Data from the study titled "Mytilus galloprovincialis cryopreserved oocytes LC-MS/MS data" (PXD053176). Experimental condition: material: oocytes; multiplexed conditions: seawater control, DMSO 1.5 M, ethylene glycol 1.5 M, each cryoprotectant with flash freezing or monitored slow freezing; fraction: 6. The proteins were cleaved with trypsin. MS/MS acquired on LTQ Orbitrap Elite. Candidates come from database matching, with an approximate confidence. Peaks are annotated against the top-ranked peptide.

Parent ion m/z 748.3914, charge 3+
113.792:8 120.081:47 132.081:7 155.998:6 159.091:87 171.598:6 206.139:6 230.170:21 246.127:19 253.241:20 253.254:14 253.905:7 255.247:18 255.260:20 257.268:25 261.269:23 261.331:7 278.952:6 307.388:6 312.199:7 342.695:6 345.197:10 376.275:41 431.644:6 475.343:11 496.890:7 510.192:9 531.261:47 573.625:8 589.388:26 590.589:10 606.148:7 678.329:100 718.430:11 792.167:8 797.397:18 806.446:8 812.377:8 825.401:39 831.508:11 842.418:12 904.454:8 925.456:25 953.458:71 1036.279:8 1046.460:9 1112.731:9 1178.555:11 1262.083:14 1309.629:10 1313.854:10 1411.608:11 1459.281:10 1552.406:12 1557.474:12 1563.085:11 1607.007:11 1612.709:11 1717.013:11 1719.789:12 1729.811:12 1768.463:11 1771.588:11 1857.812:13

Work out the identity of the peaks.
y_1 +K[+229.1629]	376.275
y_2 +V	475.343
y_3 +N	589.388
y_4 +E	718.430
y_5 +I	831.508
b_1 +[+229.1629]-D	345.197
b_3 +AD	531.261
b_4 +F	678.329
b_5 +F	825.401
b_6 +Q	953.458
a_6	925.456
imm(F)	120.081
imm(W)	159.091
whole tag	230.170

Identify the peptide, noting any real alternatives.
1. [+229.1629]-DADFFQWLC[+57.0215]IENVK[+229.1629], probability 0.99